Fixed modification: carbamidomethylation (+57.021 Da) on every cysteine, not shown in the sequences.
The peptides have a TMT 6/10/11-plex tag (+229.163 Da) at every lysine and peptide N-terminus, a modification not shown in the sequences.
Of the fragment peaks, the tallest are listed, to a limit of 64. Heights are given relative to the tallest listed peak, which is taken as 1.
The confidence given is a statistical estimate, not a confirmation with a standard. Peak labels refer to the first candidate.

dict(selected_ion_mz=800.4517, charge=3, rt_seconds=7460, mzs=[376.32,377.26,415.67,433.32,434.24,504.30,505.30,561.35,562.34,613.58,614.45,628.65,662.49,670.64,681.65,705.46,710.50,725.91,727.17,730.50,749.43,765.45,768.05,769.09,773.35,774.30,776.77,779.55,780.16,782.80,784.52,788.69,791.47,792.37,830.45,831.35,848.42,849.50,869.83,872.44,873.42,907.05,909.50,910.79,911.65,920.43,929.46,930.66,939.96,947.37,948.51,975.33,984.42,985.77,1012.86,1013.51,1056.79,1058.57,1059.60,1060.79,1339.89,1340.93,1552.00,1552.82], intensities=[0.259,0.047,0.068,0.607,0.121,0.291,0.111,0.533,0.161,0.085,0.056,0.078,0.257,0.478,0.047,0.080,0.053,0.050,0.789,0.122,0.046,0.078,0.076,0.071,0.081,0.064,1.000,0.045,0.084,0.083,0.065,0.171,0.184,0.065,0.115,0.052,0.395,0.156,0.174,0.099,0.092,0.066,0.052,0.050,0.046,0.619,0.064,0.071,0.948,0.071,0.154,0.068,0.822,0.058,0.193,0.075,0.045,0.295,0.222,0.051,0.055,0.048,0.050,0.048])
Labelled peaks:
- 376.32: y1
- 433.32: y2
- 504.30: y3
- 561.35: y4
- 662.49: y5
- 791.47: y6
- 848.42: y7
- 730.50: b5
- 872.44: b7
- 1058.57: b9
- 1339.89: b12
- 670.64: b12(2+)
- 727.17: b13(2+)
- 1552.00: b14
- 776.77: b14(2+)
- 869.83: b16(2+)
- 920.43: b17(2+)
- 948.51: b18(2+)
- 984.42: b19(2+)
- 1012.86: b20(2+)
- 830.45: y7-18
- 377.26: y1 isotope
- 434.24: y2 isotope
- 505.30: y3 isotope
- 562.34: y4 isotope
- 792.37: y6 isotope
- 831.35: y7-18 isotope
- 849.50: y7 isotope
- 1059.60: b9 isotope
- 1340.93: b12 isotope
- 1552.82: b14 isotope
Leading candidate: LAGCVAAGEPALLVGETGAGK
Match probability: 0.99
Next best: -
Intensity explained: 73% | From protein: AAA ATPase midasin (PAPYR_4090, A0ABQ8UKG5) | Protein positions: 639-659 | Species: Paratrimastix pyriformis | Order not fixed by the main ion series: L1-V5, G8-E9, P10-L12

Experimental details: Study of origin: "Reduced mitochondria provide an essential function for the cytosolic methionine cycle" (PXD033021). The sample is from Paratrimastix pyriformis. Experimental condition: material: cells; tmt channels: differential centrifugation subcellular fractions (LOPIT). The sample was digested using trypsin. Data were collected with CID fragmentation on Orbitrap Fusion. MS2 resolution: low (0.5 m/z tolerance).